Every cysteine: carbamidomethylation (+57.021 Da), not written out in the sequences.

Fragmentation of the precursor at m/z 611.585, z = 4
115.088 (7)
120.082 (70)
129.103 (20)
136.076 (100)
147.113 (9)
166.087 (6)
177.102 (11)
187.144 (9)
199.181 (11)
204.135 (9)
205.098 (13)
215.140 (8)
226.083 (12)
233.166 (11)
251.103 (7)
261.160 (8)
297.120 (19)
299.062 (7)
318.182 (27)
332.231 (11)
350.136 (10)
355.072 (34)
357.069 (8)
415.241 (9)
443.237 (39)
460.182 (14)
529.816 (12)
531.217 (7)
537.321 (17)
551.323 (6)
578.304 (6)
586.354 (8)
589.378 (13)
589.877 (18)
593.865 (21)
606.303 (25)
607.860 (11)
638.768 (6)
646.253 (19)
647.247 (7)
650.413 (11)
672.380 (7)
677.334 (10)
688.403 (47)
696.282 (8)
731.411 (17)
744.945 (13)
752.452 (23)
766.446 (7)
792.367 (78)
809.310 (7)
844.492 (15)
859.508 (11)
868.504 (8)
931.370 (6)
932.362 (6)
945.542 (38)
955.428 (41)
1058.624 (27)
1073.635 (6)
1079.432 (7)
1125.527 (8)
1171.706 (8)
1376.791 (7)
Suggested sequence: RSQAYADYIGFILTLNEGVKGK
Conf.: high
Modified residues: none
Theoretical neutral mass: 2442.2907 Da
Intensity explained: 67%
Bonds covered: 15 of 21
From protein: Serine/threonine-protein phosphatase 2A activator (PTPA, Q15257)
Assignments: 120.082 immonium F | 129.103 y1-H2O | 136.076 immonium Y | 147.113 y1 | 177.102 int GF-CO | 187.144 int LT-CO | 204.135 y2 | 205.098 int GF | 215.140 int LT | 233.166 int FI-CO | 261.160 int FI | 318.182 int IGF | 332.231 y3 | 350.136 int YAD | 415.241 a4 | 443.237 b4 | 529.816 y10^2 | 551.323 y15^3 | 578.304 a5 | 586.354 y11^2 | 606.303 b5 | 677.334 b6 | 688.403 y13^2 | 731.411 y7 | 744.945 y14^2 | 792.367 b7 | 844.492 y8 | 945.542 y9 | 955.428 b8 | 1058.624 y10 | 1125.527 b10 | 1171.706 y11

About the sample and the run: The sample material stems from Homo sapiens. The protease used was trypsin. Method used for fragmentation: HCD.